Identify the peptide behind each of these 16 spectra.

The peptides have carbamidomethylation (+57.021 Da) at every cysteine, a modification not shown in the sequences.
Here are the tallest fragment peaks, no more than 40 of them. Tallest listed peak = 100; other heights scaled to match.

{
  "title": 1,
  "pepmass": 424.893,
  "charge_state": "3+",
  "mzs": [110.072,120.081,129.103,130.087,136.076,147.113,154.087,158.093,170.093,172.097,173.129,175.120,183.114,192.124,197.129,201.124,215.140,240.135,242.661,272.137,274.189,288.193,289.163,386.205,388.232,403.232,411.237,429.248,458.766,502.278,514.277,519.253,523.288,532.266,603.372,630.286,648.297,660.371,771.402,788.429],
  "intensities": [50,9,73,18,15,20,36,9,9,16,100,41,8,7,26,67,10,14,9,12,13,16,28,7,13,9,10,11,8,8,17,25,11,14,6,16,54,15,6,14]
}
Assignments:
m/z 147.113: y_1
m/z 403.232: y_4
m/z 532.266: y_5
m/z 129.103: y_1-H2O
m/z 130.087: y_1-NH3
m/z 201.124: y_2-NH3
m/z 386.205: y_4-NH3
m/z 183.114: b_2-NH3
m/z 519.253: b_9-H2O 2+
Proposed sequence: KAQQERENAAK
Probability: 90%
Lower-ranked matches: none
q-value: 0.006

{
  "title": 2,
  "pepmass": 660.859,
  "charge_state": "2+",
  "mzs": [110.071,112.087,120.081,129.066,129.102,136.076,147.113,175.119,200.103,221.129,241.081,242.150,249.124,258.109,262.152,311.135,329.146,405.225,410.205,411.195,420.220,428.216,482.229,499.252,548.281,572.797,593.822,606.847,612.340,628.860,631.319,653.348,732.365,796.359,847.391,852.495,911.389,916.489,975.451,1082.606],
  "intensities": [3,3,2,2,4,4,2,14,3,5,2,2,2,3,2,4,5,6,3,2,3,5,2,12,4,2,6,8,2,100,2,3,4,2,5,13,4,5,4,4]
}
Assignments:
m/z 175.119: y_1
m/z 916.489: y_8
m/z 249.124: b_2
m/z 405.225: b_3
m/z 852.495: y_8-CH4SO
m/z 1082.606: b_10-CH4SO
m/z 221.129: a_2
m/z 628.860: prec-CH4SO 2+
m/z 112.087: immonium R-NH3
m/z 120.081: immonium F
Proposed sequence: TFRPAAM[+15.9949]LIER
Probability: 90%
Lower-ranked matches: none
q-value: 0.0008

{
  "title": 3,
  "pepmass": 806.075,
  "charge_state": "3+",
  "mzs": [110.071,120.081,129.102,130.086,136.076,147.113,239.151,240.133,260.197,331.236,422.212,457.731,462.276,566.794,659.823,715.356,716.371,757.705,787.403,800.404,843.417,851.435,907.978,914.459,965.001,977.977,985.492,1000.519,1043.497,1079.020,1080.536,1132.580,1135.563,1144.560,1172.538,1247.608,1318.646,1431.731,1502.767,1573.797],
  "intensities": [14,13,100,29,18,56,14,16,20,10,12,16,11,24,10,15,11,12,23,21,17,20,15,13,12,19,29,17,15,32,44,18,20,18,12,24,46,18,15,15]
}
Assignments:
m/z 147.113: y_1
m/z 260.197: y_2
m/z 331.236: y_3
m/z 462.276: y_4
m/z 1132.580: y_10
m/z 566.794: y_10 2+
m/z 1247.608: y_11
m/z 1318.646: y_12
m/z 659.823: y_12 2+
m/z 1431.731: y_13
m/z 716.371: y_13 2+
m/z 1502.767: y_14
m/z 1573.797: y_15
m/z 787.403: y_15 2+
m/z 851.435: y_16 2+
m/z 907.978: y_17 2+
m/z 965.001: y_18 2+
m/z 1000.519: y_19 2+
m/z 1080.536: y_20 2+
m/z 1144.560: y_21 2+
m/z 715.356: b_6
m/z 843.417: b_7
m/z 422.212: b_7 2+
m/z 914.459: b_8
m/z 457.731: b_8 2+
m/z 985.492: b_9
m/z 977.977: b_18 2+
m/z 1043.497: b_19 2+
m/z 1079.020: b_20 2+
m/z 1135.563: b_21 2+
m/z 129.102: y_1-H2O
m/z 130.086: y_1-NH3
m/z 239.151: b_2-H2O
m/z 240.133: b_2-NH3
m/z 120.081: b_2-H2O 2+
m/z 800.404: prec-NH3 3+
Proposed sequence: KQCANLQAAIADAEQRGEMALK
Probability: 99%
Lower-ranked matches: none
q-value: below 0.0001

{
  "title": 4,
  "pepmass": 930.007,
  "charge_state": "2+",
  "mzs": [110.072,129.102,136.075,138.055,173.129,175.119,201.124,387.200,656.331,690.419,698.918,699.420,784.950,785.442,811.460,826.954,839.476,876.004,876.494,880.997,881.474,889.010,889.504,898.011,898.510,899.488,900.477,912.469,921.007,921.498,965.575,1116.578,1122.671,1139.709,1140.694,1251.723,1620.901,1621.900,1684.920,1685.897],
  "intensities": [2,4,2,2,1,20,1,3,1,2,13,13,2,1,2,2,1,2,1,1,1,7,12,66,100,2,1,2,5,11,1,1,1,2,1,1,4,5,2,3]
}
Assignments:
m/z 175.119: y_1
m/z 387.200: y_3
m/z 1139.709: y_10
m/z 698.918: y_12 2+
m/z 201.124: b_2
m/z 785.442: b_14 2+
m/z 1684.920: b_15
m/z 839.476: y_7-NH3
m/z 1122.671: y_10-NH3
m/z 1251.723: y_11-NH3
m/z 656.331: b_6-CH4SO
m/z 1620.901: b_15-CH4SO
m/z 173.129: a_2
m/z 898.011: prec-CH4SO 2+
m/z 921.007: prec-H2O 2+
m/z 921.498: prec-NH3 2+
m/z 699.420: y_12 2+ iso1
m/z 898.510: prec-CH4SO 2+ iso1
m/z 1621.900: b_15-CH4SO iso1
Proposed sequence: VTM[+15.9949]DKEGLLLLSRPDR
Probability: 90%
Lower-ranked matches: none
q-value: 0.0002

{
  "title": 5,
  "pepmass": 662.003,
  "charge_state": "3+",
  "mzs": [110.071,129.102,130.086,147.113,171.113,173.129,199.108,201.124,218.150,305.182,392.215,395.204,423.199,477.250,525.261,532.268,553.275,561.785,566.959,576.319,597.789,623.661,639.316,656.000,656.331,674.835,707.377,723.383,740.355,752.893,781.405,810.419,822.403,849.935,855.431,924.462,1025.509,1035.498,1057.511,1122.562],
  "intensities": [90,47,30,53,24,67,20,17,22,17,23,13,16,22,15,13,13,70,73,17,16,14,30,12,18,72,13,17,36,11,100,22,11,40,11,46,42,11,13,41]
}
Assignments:
m/z 147.113: y_1
m/z 218.150: y_2
m/z 305.182: y_3
m/z 392.215: y_4
m/z 707.377: y_7
m/z 822.403: y_8
m/z 752.893: y_14 2+
m/z 781.405: y_15 2+
m/z 849.935: y_16 2+
m/z 566.959: y_16 3+
m/z 623.661: y_18 3+
m/z 423.199: b_4
m/z 525.261: b_10 2+
m/z 639.316: b_12 2+
m/z 674.835: b_13 2+
m/z 740.355: b_14 2+
m/z 129.102: y_1-H2O
m/z 130.086: y_1-NH3
m/z 201.124: y_2-NH3
m/z 395.204: a_4
m/z 656.000: prec-H2O 3+
m/z 656.331: prec-NH3 3+
m/z 171.113: int GL
m/z 110.071: immonium H
Proposed sequence: DGLHGIQRGDIDAMISSAK
Probability: 99%
Lower-ranked matches: none
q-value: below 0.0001

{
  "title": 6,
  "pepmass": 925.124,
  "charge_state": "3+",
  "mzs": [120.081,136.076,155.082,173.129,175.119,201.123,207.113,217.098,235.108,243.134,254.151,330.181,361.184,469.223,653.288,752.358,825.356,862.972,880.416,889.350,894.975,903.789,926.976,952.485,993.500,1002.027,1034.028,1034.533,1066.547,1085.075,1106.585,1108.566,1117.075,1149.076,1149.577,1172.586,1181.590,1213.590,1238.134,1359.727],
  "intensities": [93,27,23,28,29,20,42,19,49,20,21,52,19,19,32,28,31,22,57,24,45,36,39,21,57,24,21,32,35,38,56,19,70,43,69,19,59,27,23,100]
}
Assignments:
m/z 175.119: y_1
m/z 469.223: y_3
m/z 889.350: y_7
m/z 926.976: y_15 2+
m/z 1034.028: y_17 2+
m/z 1149.076: y_19 2+
m/z 1213.590: y_20 2+
m/z 235.108: b_2
m/z 825.356: y_7-CH4SO
m/z 894.975: y_15-CH4SO 2+
m/z 1002.027: y_17-CH4SO 2+
m/z 1117.075: y_19-CH4SO 2+
m/z 1181.590: y_20-CH4SO 2+
m/z 217.098: b_2-H2O
m/z 330.181: b_3-H2O
m/z 1172.586: b_10-H2O
m/z 207.113: a_2
m/z 903.789: prec-CH4SO 3+
m/z 120.081: immonium F
m/z 1034.533: y_17 2+ iso1
m/z 1149.577: y_19 2+ iso1
Proposed sequence: FSLETEVDLRKPLENLGM[+15.9949]TDM[+15.9949]FR
Probability: 90%
Lower-ranked matches: none
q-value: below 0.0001

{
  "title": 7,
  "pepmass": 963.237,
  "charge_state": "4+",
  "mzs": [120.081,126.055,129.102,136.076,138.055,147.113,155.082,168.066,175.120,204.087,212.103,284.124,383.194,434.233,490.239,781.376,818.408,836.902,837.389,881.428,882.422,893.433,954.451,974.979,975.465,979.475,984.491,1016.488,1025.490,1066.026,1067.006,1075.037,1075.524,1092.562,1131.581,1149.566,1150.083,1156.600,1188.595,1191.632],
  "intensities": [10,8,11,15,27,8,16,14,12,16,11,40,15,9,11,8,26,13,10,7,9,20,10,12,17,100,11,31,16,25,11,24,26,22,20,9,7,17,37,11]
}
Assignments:
m/z 147.113: y_1
m/z 781.376: y_7
m/z 882.422: y_8
m/z 979.475: y_9
m/z 490.239: y_9 2+
m/z 1092.562: y_10
m/z 1191.632: y_11
m/z 984.491: y_26 3+
m/z 836.902: b_15 2+
m/z 893.433: b_16 2+
m/z 974.979: b_17 2+
m/z 1025.490: b_18 2+
m/z 1075.037: b_19 2+
m/z 1131.581: b_20 2+
m/z 1188.595: b_21 2+
m/z 129.102: y_1-H2O
m/z 1075.524: y_10-NH3
m/z 1016.488: b_18-H2O 2+
m/z 1066.026: b_19-H2O 2+
m/z 155.082: int PG
m/z 212.103: int NP
m/z 284.124: int PGE
m/z 383.194: int PGEV
m/z 120.081: immonium F
m/z 136.076: immonium Y
Proposed sequence: LGTIRPSSSVM[+15.9949]NM[+15.9949]HEIYTVLNPGEVLPTAFEASEK
Probability: 90%
Lower-ranked matches: none
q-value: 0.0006

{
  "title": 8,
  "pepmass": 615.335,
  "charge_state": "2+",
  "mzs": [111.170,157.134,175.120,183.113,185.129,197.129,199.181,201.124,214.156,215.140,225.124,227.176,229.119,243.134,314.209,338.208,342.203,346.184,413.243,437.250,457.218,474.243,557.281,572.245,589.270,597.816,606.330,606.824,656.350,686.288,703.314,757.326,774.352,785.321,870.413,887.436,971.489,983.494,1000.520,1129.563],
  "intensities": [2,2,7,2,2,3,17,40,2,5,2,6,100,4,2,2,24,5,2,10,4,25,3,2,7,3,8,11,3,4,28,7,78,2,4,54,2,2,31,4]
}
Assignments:
m/z 175.120: y_1
m/z 437.250: y_8 2+
m/z 656.350: b_6
m/z 557.281: y_5-NH3
m/z 971.489: y_9-NH3
m/z 225.124: b_2-NH3
m/z 214.156: a_2
m/z 606.330: prec-H2O 2+
m/z 606.824: prec-NH3 2+
Proposed sequence: QLDSIVGERGR
Probability: 90%
Lower-ranked matches: none
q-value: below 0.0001

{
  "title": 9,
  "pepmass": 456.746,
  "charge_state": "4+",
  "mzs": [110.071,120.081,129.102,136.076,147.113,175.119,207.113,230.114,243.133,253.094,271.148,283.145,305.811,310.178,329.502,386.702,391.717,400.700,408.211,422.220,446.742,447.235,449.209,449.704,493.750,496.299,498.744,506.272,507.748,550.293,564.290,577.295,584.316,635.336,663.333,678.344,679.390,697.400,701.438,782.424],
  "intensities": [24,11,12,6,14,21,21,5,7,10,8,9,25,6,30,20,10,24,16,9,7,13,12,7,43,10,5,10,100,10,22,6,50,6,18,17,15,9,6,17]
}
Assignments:
m/z 147.113: y_1
m/z 310.178: y_2
m/z 507.748: y_9 2+
m/z 564.290: y_10 2+
m/z 635.336: y_12 2+
m/z 243.133: b_2
m/z 697.400: b_7
m/z 129.102: y_1-H2O
m/z 498.744: y_9-H2O 2+
m/z 782.424: y_15-H2O 2+
m/z 679.390: b_7-H2O
m/z 120.081: immonium F
m/z 136.076: immonium Y
Proposed sequence: IEGRVAALQTAADAFYK
Probability: 90%
Lower-ranked matches: none
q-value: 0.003

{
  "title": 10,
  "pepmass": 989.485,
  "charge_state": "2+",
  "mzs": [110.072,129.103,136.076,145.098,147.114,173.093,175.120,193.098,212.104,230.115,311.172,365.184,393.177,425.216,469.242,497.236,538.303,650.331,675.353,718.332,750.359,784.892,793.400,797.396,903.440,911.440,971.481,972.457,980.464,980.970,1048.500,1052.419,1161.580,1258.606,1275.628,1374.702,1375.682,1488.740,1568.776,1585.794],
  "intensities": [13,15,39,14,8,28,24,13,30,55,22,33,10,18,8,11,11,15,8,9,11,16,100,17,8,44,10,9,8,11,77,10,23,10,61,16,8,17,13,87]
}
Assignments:
m/z 175.120: y_1
m/z 650.331: y_5
m/z 797.396: y_6
m/z 911.440: y_7
m/z 1048.500: y_8
m/z 1161.580: y_9
m/z 1275.628: y_10
m/z 1374.702: y_11
m/z 1488.740: y_12
m/z 1585.794: y_13
m/z 793.400: y_13 2+
m/z 903.440: y_15 2+
m/z 173.093: b_2
m/z 230.115: b_3
m/z 393.177: b_4
m/z 1258.606: y_10-NH3
m/z 1568.776: y_13-NH3
m/z 784.892: y_13-NH3 2+
m/z 212.104: b_3-H2O
m/z 145.098: a_2
m/z 365.184: a_4
m/z 980.970: prec-NH3 2+
m/z 311.172: int PNV
m/z 425.216: int PNVN
m/z 538.303: int PNVNI
m/z 110.072: immonium H
m/z 136.076: immonium Y
Proposed sequence: TAGYPNVNIHNFTTSWR
Probability: 99%
Lower-ranked matches: none
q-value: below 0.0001

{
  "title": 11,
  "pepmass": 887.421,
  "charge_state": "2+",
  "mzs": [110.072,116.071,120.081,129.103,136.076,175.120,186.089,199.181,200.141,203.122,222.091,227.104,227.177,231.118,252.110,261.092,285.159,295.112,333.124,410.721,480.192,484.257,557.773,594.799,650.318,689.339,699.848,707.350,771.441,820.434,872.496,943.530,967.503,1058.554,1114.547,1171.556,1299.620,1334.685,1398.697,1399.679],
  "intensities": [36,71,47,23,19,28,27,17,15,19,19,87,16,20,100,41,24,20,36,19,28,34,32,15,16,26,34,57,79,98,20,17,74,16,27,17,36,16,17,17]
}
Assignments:
m/z 116.071: y_1
m/z 252.110: b_2
m/z 707.350: b_7
m/z 820.434: b_8
m/z 410.721: b_8 2+
m/z 967.503: b_9
m/z 484.257: b_9 2+
m/z 1114.547: b_10
m/z 557.773: b_10 2+
m/z 1171.556: b_11
m/z 1299.620: b_12
m/z 650.318: b_12 2+
m/z 1398.697: b_13
m/z 699.848: b_13 2+
m/z 227.104: y_2-H2O
m/z 689.339: b_7-H2O
m/z 1334.685: b_13-CH4SO
m/z 186.089: int GQ
m/z 203.122: int VM-CO
m/z 231.118: int VM
m/z 261.092: int ME
m/z 285.159: int GQV
m/z 295.112: int FM[+15.9949]
m/z 333.124: int M[+15.9949]GQ
m/z 480.192: int FM[+15.9949]GQ
m/z 110.072: immonium H
m/z 120.081: immonium F
Proposed sequence: HNPTGTVLFM[+15.9949]GQVMEP
Probability: 99%
Lower-ranked matches: none
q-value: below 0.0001

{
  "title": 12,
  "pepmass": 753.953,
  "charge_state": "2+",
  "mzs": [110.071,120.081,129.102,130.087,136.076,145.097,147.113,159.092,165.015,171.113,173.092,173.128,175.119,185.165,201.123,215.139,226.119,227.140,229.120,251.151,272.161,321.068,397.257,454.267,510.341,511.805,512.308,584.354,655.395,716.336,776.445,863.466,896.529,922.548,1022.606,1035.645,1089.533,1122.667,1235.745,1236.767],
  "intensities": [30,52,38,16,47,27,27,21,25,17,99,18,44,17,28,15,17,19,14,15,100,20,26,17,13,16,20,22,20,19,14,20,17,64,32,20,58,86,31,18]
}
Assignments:
m/z 147.113: y_1
m/z 397.257: y_3
m/z 510.341: y_4
m/z 922.548: y_8
m/z 1122.667: y_10
m/z 1235.745: y_11
m/z 173.092: b_2
m/z 272.161: b_3
m/z 129.102: y_1-H2O
m/z 130.087: y_1-NH3
m/z 454.267: b_5-H2O
m/z 145.097: a_2
m/z 171.113: int AV
m/z 173.128: int IS-CO
m/z 201.123: int IS
m/z 251.151: int LH
m/z 110.071: immonium H
Proposed sequence: TAVISIGNQLLHLK
Probability: 99%
Lower-ranked matches: none
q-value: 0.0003

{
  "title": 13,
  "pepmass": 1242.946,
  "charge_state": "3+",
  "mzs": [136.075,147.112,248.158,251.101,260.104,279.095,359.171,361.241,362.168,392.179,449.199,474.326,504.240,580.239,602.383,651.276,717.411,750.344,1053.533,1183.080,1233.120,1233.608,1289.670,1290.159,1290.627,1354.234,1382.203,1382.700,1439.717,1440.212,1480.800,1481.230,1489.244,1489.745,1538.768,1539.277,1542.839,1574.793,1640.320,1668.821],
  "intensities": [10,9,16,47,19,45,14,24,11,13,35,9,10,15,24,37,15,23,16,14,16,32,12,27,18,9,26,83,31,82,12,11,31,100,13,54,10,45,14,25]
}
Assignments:
m/z 147.112: y_1
m/z 248.158: y_2
m/z 361.241: y_3
m/z 474.326: y_4
m/z 602.383: y_5
m/z 717.411: y_6
m/z 1542.839: y_13
m/z 1233.120: y_21 2+
m/z 1289.670: y_22 2+
m/z 1382.203: y_24 2+
m/z 1439.717: y_25 2+
m/z 1489.244: y_26 2+
m/z 1538.768: y_27 2+
m/z 279.095: b_2
m/z 392.179: b_3
m/z 449.199: b_4
m/z 580.239: b_5
m/z 651.276: b_6
m/z 750.344: b_7
m/z 251.101: a_2
m/z 260.104: int CV
m/z 359.171: int GMAV
m/z 136.075: immonium Y
m/z 1382.700: y_24 2+ iso1
m/z 1440.212: y_25 2+ iso1
m/z 1489.745: y_26 2+ iso1
Proposed sequence: DYIGMAVVDGQLTCVYNLGDREAELQVDQILTK
Probability: 99%
Lower-ranked matches: none
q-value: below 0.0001

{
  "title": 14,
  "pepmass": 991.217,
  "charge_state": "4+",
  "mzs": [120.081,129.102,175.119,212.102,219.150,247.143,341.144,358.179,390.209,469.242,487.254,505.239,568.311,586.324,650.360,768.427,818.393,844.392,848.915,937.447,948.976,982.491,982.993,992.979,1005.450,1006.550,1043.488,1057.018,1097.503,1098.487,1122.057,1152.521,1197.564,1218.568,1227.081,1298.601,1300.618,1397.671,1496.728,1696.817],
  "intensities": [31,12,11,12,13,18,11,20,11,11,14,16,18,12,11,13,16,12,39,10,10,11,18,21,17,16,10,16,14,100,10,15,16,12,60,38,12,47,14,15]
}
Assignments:
m/z 175.119: y_1
m/z 390.209: y_3
m/z 844.392: y_7
m/z 1043.488: y_9
m/z 1300.618: y_11
m/z 1696.817: y_15
m/z 848.915: y_15 2+
m/z 948.976: y_17 2+
m/z 1057.018: y_19 2+
m/z 1227.081: y_22 2+
m/z 818.393: y_22 3+
m/z 937.447: y_25 3+
m/z 247.143: b_2
m/z 1005.450: b_9
m/z 1152.521: b_10
m/z 1218.568: y_22-NH3 2+
m/z 219.150: a_2
m/z 212.102: int PN
m/z 341.144: int PNE
m/z 358.179: int PLM[+15.9949]
m/z 120.081: immonium F
Proposed sequence: VFLEDTGQDFPLM[+15.9949]PNEESSLPAVEKEQASTEHQSR
Probability: 90%
Lower-ranked matches: none
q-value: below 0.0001

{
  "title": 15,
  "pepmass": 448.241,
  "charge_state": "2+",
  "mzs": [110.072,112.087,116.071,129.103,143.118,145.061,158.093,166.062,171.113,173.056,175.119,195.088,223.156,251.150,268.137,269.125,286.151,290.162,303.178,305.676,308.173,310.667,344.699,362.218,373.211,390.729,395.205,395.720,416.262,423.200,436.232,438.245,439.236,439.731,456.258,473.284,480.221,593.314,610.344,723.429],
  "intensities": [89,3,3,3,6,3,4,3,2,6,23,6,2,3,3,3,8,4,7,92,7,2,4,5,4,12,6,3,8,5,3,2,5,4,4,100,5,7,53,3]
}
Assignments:
m/z 175.119: y_1
m/z 303.178: y_2
m/z 416.262: y_3
m/z 473.284: y_4
m/z 610.344: y_5
m/z 305.676: y_5 2+
m/z 723.429: y_6
m/z 362.218: y_6 2+
m/z 390.729: y_7 2+
m/z 173.056: b_2
m/z 423.200: b_4
m/z 480.221: b_5
m/z 158.093: y_1-NH3
m/z 286.151: y_2-NH3
m/z 456.258: y_4-NH3
m/z 145.061: a_2
m/z 395.205: a_4
m/z 439.236: prec-H2O 2+
m/z 439.731: prec-NH3 2+
m/z 143.118: int GL-CO
m/z 171.113: int GL
m/z 195.088: int HG
m/z 223.156: int LH-CO
m/z 251.150: int LH
m/z 308.173: int GLH
m/z 436.232: int HGIQ
m/z 110.072: immonium H
m/z 112.087: immonium R-NH3
Proposed sequence: DGLHGIQR
Probability: 99%
Lower-ranked matches: none
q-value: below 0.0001

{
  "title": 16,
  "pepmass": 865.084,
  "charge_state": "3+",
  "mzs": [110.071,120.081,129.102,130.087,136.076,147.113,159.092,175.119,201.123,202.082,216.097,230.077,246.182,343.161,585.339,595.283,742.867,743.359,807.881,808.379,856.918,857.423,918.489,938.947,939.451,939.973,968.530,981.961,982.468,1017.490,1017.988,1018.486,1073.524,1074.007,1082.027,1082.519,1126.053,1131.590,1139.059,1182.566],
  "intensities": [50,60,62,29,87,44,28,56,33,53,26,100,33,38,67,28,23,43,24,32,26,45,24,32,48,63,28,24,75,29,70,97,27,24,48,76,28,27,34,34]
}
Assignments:
m/z 147.113: y_1
m/z 246.182: y_2
m/z 968.530: y_8
m/z 1131.590: y_9
m/z 939.973: y_15 2+
m/z 1126.053: y_18 2+
m/z 1182.566: y_19 2+
m/z 230.077: b_2
m/z 343.161: b_3
m/z 129.102: y_1-H2O
m/z 130.087: y_1-NH3
m/z 202.082: a_2
m/z 110.071: immonium H
m/z 120.081: immonium F
m/z 136.076: immonium Y
Proposed sequence: NDLNEEPQHFTHYAIYDFIVK
Probability: 90%
Lower-ranked matches: none
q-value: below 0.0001

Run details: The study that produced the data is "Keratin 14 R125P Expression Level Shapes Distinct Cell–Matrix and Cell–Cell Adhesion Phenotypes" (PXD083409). The analysed material came from Homo sapiens. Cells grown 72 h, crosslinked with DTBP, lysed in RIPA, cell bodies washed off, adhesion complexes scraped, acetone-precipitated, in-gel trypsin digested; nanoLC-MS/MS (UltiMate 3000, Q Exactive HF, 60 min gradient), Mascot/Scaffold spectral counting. The peptides come from proteins digested with trypsin. Note that the instrument was Q Exactive HF.